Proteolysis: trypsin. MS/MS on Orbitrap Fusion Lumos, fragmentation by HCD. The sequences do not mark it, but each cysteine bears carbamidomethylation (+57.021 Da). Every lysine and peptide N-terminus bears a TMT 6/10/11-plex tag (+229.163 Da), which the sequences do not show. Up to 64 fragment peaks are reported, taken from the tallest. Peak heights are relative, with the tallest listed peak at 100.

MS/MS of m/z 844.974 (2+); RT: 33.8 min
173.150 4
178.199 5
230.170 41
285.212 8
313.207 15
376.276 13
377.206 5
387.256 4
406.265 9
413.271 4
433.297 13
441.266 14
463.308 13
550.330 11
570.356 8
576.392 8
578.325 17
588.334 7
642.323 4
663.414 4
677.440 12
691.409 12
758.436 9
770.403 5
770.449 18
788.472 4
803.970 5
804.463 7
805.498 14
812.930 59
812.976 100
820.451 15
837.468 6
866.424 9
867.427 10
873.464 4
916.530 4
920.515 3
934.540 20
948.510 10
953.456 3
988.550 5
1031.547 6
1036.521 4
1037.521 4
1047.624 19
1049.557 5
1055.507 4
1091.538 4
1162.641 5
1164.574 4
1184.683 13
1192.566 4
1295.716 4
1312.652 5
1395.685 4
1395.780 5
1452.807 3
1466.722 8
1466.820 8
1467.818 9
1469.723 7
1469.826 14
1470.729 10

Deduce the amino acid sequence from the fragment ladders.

Neutral precursor mass: 1687.933 Da, from m/z 844.974 at charge 2+.

Start at 19.018 (water plus a proton) and follow the y series from the C-terminus:
y1 376.276: +357.258 = K(+229.16)
y2 463.308: +87.032 = S
y3 576.392: +113.084 = L/I
y4 677.440: +101.048 = T
y5 805.498: +128.058 = Q
y6 934.540: +129.042 = E
y7 1047.624: +113.084 = L/I
y8 1184.683: +137.059 = H
From the last y ion to the intact peptide (MH+): 504.26 = possibly M(+15.99) + Q, after taking off the terminal +229.16 (order not shown)

Reading the b ions from the N-terminus, with a proton (1.007) as the start:
b1 377.206: +376.199 = M(+15.99) with the terminal +229.16
b3 642.323: +265.117 = possibly H + Q (order not shown)

Given the precursor mass, the b ion at 377.206 and the y ion at 1184.683 break bonds that are 128.06 apart: Q

M[+15.9949]QHLEQTLSK matches; calculated mass 1687.933 Da. The masses do not tell L from I, so that choice is not read from the ladders.

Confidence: high
Peak labels: 376.276 -> y1, 463.308 -> y2, 576.392 -> y3, 677.440 -> y4, 805.498 -> y5, 934.540 -> y6, 1047.624 -> y7, 1184.683 -> y8, 377.206 -> b1, 642.323 -> b3, 788.472 -> y5-NH3, 916.530 -> y6-H2O, 1295.716 -> y9-NH3, 441.266 -> b2-CH4SO, 578.325 -> b3-CH4SO, 691.409 -> b4-CH4SO, 820.451 -> b5-CH4SO, 867.427 -> b5-NH3, 948.510 -> b6-CH4SO, 1049.557 -> b7-CH4SO, 1162.641 -> b8-CH4SO, 812.976 -> precursor-CH4SO++, 230.170 -> cleaved tag